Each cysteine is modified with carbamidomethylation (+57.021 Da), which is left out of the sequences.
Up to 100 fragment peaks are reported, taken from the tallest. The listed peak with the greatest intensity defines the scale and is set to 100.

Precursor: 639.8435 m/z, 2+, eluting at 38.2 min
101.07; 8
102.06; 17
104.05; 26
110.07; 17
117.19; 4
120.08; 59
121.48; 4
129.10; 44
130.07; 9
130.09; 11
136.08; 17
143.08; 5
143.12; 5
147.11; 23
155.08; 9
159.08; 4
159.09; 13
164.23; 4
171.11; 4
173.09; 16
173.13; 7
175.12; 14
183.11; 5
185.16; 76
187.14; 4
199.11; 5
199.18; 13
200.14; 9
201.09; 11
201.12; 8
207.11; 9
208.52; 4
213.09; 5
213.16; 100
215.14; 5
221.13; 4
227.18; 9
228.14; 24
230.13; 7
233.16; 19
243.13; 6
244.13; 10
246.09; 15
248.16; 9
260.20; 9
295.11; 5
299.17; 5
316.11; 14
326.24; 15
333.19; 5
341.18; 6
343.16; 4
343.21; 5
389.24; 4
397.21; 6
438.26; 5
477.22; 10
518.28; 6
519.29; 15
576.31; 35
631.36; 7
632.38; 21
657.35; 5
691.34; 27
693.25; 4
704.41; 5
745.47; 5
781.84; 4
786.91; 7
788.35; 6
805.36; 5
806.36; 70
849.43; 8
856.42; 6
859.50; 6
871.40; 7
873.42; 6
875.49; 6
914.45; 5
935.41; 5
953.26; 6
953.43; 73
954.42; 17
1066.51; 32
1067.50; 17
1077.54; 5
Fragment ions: 175.12 [y1 +R]; 333.19 [y3 +TG]; 519.29 [y5 +SV]; 576.31 [y6 +G]; 691.34 [y7 +D]; 806.36 [y8 +N[Deamidated]]; 953.43 [y9 +F]; 477.22 [y9^2]; 1066.51 [y10 +L]; 213.16 [b2 +VL]; 326.24 [b3 +L]; 788.35 [y8-18]; 185.16 [a2]; 173.13 [int(VT-28)]; 183.11 [int(VT-18)]; 199.18 [int(LL-28)]; 201.12 [int(VT)]; 227.18 [int(LL)]; 244.13 [int(GSV)]; 120.08 [Imm-F]
Leading candidate: VLLFN[Deamidated]DGSVTGR
Confidence: 0.99
Modifications: deamidation on N5
Molecular formula: C56H91N15O19
Calculated monoisotopic mass: 1277.6616 Da
Explained intensity: 50%
Protein: phosphoenolpyruvate carboxykinase (ATP) (ANACAC_02536, B0MFK0)
Location: 75-86
Residues whose order the peaks leave open: V1-L2, S8-V9, T10-G11

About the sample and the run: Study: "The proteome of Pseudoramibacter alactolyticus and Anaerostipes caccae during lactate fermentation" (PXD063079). The study's record names Anaerostipes caccae and Pseudoramibacter alactolyticus. Proteins were proteolysed with trypsin. Tandem mass spectra were obtained on Q Exactive by means of HCD fragmentation.